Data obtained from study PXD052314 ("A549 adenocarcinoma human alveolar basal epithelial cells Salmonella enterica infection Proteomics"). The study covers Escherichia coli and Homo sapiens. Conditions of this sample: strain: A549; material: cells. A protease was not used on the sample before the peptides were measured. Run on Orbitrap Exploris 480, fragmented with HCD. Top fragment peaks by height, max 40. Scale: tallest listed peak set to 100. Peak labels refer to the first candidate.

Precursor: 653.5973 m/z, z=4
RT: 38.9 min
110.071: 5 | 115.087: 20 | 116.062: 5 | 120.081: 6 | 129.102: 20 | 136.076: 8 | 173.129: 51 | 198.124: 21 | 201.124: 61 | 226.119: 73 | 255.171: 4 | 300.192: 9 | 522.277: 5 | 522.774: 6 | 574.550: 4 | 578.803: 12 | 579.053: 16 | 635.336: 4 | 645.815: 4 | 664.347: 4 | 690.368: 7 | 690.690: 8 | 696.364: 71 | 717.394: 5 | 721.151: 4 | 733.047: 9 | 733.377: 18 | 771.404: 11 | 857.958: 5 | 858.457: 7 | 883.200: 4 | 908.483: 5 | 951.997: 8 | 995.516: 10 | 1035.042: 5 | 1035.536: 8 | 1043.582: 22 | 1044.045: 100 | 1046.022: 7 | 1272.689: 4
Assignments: 717.394 [y(6)], 522.277 [y(9) 2+ +PTQ], 1272.689 [y(11) +TK], 857.958 [y(15) 2+], 908.483 [y(16) 2+ +T], 951.997 [y(17) 2+ +S], 995.516 [y(18) 2+ +S], 1044.045 [y(19) 2+ +P], 696.364 [y(19) 3+], 771.404 [y(21) 3+ +PQ], 578.803 [y(21) 4+], 201.124 [b(2) +SL], 300.192 [b(3) +V], 1035.042 [y(19)-H2O 2+], 1035.536 [y(19)-NH3 2+], 173.129 [a(2)], 198.124 [int. PQ-CO], 226.119 [int. PQ], 522.774 [y(9) 2+ 13C], 579.053 [y(21) 4+ 13C], 858.457 [y(15) 2+ 13C]
Best candidate: SLVPQPSSTGEQKTKPTQNSVREL (90%)
Modified residues: none; Molecular formula: C110H187N33O40; Calculated mass: 2610.3613 Da; Intensity explained: 75%; Protein: CTP synthase 1 (CTPS1, P17812); Position in protein: 181-204; Residues the ladder does not order: S1-L2, P4-Q5, G10-K13, T14-K15, P16-Q18, N19-L24